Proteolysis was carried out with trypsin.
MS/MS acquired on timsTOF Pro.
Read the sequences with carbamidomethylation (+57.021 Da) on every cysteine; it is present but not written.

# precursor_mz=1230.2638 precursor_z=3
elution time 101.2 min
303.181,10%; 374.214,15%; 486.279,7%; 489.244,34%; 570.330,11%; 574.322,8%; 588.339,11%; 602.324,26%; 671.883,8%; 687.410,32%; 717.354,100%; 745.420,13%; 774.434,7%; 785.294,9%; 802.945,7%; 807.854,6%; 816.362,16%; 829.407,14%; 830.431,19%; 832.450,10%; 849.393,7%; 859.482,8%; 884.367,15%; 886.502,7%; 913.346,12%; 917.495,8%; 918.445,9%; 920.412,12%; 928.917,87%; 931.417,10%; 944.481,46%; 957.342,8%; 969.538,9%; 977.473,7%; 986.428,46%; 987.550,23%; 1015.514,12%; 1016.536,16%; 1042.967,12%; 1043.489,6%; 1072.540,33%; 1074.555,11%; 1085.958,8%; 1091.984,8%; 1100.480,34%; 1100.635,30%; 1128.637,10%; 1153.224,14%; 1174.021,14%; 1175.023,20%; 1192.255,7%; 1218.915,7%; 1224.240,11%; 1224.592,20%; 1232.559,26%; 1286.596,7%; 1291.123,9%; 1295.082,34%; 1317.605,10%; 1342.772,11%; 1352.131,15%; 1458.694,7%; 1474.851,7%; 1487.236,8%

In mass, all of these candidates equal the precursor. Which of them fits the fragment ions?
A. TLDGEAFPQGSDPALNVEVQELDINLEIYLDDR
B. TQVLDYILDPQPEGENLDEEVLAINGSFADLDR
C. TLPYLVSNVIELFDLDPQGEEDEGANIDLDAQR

Answer: C
Totals of matched b and y ions: 0 for A, 0 for B and 22 for C.

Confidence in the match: high, 99%
Identified fragments: y2 303.181, y3 374.214, y4 489.244, b5-H2O 570.330, b5 588.339, y5 602.324, b6 687.410, y6 717.354, b7 774.434, y15-NH3²⁺ 807.854, y15²⁺ 816.362, y7 830.431, y17-NH3²⁺ 920.412, y17²⁺ 928.917, y8 944.481, b9-H2O 969.538, y18²⁺ 986.428, b9 987.550, y9 1015.514, y19²⁺ 1042.967, y10 1072.540, y20-NH3²⁺ 1091.984, y20²⁺ 1100.480, b10 1100.635, y21²⁺ 1174.021, precursor-NH3³⁺ 1224.592, y23²⁺ 1295.082, b12 1342.772